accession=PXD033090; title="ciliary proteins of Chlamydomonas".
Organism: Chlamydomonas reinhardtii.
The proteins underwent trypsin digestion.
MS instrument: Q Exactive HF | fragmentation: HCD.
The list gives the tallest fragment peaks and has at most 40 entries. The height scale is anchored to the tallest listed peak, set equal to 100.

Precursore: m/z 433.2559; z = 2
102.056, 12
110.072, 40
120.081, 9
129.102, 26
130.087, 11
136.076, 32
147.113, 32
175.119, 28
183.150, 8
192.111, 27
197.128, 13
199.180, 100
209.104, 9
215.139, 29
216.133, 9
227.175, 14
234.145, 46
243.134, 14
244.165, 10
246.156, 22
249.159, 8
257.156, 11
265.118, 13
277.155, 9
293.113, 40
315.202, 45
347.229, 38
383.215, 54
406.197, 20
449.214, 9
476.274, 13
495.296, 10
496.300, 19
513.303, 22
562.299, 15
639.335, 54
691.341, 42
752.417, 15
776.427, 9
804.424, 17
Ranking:
  IIYELSK, 99%
Mods: none
Molecular formula: C41H68N8O12
Monoisotopic mass: 864.4957 Da
Mass error: +1.8 ppm
Bond coverage: 6 of 6
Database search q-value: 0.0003
Protein's organism: Chlamydomonas reinhardtii
Stretches of unproven order: none
Peak assignments:
ion	m/z
a2	199.180
y5	639.335
y2	234.145
y3	347.229
y1	147.113
imm(Y)	136.076
y1-H2O	129.102
int(IYE)	406.197
y6	752.417
b2	227.175
y4	476.274
imm(E)	102.056
y1-NH3	130.087
y2-H2O	216.133
Probably mixed in: YRELELIHAR [z=3] - y1 175.119, y2 246.156, y3 383.215, b3 449.214, y4 496.300, b4 562.299, b5 691.341, b6 804.424